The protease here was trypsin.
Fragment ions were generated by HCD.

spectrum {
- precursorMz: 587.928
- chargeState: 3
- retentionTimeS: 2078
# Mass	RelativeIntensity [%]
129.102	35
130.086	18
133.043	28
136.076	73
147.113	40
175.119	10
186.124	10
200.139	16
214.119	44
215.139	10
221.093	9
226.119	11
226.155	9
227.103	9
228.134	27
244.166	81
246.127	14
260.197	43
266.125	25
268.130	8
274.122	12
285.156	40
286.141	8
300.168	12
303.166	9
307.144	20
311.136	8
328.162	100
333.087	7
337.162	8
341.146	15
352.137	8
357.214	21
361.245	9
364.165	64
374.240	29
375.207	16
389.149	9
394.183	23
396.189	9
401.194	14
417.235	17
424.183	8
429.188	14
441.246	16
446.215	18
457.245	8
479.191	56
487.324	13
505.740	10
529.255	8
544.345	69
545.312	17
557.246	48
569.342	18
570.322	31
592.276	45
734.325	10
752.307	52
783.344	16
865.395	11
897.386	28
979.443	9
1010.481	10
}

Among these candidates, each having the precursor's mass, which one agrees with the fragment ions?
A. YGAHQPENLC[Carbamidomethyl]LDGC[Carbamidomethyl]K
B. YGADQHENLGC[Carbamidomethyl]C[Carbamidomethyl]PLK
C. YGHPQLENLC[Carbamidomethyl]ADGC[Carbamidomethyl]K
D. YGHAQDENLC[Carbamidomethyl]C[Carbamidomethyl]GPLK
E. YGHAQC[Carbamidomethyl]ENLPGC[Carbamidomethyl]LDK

The answer is A. Matching the b and y ions to the spectrum gives 15 for A, 4 for B, 5 for C, 6 for D and 6 for E.

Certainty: secure
Marked peaks: 129.102: y1-H2O, 130.086: y1-NH3, 133.043: imm C(cam), 136.076: imm Y, 147.113: y1, 221.093: b2, 266.125: int(GAH), 274.122: b3-H2O, 286.141: int(LDG), 307.144: y2, 333.087: int(DGC[Carbamidomethyl]), 337.162: int(AHQ), 341.146: int(PEN), 364.165: y3, 389.149: int(C[Carbamidomethyl]LD), 394.183: int(GAHQ), 401.194: a4, 429.188: b4, 479.191: y4, 505.740: b9++, 529.255: a5, 557.246: b5, 592.276: y5, 752.307: y6, 783.344: b7, 865.395: y7, 897.386: b8, 979.443: y8, 1010.481: b9